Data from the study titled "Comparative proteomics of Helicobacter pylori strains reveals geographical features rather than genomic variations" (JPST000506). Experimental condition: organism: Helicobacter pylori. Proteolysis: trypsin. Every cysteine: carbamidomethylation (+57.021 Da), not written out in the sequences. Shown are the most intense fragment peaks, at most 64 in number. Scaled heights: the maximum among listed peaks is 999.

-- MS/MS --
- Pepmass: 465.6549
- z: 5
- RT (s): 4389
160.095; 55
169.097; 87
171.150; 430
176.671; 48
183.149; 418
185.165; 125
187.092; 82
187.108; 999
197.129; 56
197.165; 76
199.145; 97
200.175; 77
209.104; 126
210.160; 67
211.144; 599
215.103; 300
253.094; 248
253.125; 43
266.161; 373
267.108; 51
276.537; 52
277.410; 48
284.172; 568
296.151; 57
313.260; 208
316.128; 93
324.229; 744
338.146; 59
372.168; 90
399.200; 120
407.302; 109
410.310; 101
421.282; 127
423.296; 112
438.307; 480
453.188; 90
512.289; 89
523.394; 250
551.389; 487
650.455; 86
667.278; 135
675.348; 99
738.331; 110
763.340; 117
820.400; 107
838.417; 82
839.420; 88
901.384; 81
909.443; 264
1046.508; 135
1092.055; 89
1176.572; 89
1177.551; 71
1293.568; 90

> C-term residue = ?
Lysine [K].

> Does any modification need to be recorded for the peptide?
No, none to report.

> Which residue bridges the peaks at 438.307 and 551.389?
For a gap of 113.082, the match is leucine or isoleucine (L/I), with residue mass 113.084.

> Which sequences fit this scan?
1) KVPLLVVDVWEHAYYIDHK (confidence 99%)

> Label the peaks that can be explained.
a2	200.18
b2-18	210.16
b2-17	211.14
y2-18	266.16
y2	284.17
int(PLL)	324.23
int(EHA)	338.15
int(HAY)	372.17
y3	399.20
a4	410.31
b4-17	421.28
int(VPLL)	423.30
b4	438.31
int(WEH)	453.19
y4	512.29
a5	523.39
b5	551.39
b6	650.46
y5	675.35
y6-18	820.40
y6	838.42
y6 isotope	839.42
y7	909.44
y8	1046.51

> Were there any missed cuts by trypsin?
No cut occurred after K1, so the count is 1.

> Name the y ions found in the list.
y2, y3, y4, y5, y6, y7 and y8.